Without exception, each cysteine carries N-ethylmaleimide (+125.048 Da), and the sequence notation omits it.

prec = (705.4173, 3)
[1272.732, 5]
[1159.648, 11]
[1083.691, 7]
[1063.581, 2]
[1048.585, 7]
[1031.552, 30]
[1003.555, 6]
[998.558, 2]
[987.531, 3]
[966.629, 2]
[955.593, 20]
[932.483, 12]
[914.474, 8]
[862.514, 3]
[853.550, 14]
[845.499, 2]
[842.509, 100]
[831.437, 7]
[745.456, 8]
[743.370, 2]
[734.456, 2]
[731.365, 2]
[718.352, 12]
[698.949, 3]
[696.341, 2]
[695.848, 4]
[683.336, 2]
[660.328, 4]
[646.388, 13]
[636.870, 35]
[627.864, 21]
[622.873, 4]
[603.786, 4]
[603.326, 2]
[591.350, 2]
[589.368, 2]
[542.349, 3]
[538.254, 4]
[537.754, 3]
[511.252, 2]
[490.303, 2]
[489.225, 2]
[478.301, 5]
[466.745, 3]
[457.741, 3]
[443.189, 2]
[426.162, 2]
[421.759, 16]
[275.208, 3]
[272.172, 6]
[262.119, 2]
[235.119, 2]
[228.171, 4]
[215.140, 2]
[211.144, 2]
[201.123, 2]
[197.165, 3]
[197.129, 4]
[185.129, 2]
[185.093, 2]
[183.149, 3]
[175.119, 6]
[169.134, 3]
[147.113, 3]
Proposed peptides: {"GRFLEDITVKLPVGTSIIR": "99%"}
PTMs: none | Formula: C96H164N26O27 | Mass error: +2.0 ppm | Intensity explained: 77% | Bonds covered: 11 of 18 | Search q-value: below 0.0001 | Protein: RE02581p (Nrd1, Q5U158) | Residues: 821-839 | Order not shown by the fragments: G1-E5, T15-I18
Fragment matches: 175.119: y1 | 589.368: y5 | 646.388: y6 | 745.456: y7 | 842.509: y8 | 421.759: y8++ | 955.593: y9 | 478.301: y9++ | 1083.691: y10 | 542.349: y10++ | 698.949: y13++ | 603.326: b5 | 718.352: b6 | 831.437: b7 | 932.483: b8 | 466.745: b8++ | 1031.552: b9 | 1159.648: b10 | 1272.732: b11 | 636.870: b11++ | 914.474: b8-H2O | 457.741: b8-H2O++ | 627.864: b11-H2O++ | 1003.555: a9 | 169.134: internal PV-CO | 183.149: internal LP-CO | 197.129: internal PV | 201.123: internal TV | 211.144: internal LP | 215.140: internal IT | 228.171: internal VK

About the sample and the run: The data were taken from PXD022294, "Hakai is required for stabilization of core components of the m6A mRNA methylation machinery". Derived from Drosophila melanogaster. Experimental condition: strain: S2R+; material: cells; genotype: control knockdown (lacZ dsRNA). Proteolysis: trypsin. For these measurements the instrument was Q Exactive Plus and fragmentation was done by HCD.